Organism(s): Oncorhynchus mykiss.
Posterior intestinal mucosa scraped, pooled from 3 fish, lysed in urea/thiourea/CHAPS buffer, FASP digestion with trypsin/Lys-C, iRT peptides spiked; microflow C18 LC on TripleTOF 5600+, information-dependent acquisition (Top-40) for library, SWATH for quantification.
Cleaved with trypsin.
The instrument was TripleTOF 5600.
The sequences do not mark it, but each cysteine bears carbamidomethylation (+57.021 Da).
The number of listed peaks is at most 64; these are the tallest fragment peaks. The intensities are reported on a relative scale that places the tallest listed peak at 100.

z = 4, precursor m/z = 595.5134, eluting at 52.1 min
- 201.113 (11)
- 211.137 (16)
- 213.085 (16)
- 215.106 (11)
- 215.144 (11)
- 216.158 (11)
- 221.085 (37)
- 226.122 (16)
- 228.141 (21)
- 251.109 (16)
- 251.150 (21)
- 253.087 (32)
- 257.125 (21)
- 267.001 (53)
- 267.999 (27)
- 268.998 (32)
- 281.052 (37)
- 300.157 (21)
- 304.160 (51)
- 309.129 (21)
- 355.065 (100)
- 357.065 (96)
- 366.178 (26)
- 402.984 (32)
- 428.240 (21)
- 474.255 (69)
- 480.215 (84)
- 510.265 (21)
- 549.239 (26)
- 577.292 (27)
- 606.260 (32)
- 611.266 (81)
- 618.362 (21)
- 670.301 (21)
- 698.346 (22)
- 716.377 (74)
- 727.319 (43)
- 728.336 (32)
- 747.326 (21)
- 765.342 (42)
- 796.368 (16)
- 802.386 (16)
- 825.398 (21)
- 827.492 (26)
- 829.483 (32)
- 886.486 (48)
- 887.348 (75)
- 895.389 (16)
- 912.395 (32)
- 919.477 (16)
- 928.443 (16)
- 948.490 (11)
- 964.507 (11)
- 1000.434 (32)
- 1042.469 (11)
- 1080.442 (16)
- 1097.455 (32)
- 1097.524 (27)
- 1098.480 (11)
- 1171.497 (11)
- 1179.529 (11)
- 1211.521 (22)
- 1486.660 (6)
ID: DHINMPGFAGQNPLCGHNDER
Reliability: high
Other possibilities: none in contention
Mods: only the fixed ones | Formula: C98H147N33O33S2 | Protein: Purine nucleoside phosphorylase (pnp6, A0A8K9UQY5) | Measured neutral mass: 2378.024 Da
Fragment matches:
304.16  y2
670.30  y5
727.32  y6
887.35  y7
1000.43  y8
549.24  y9++
1211.52  y10
606.26  y10++
366.18  b3
480.22  b4
611.27  b5
765.34  b7
912.40  b8
1080.44  y9-NH3
747.33  b7-H2O
895.39  b8-NH3
257.13  int AGQ
309.13  int GHN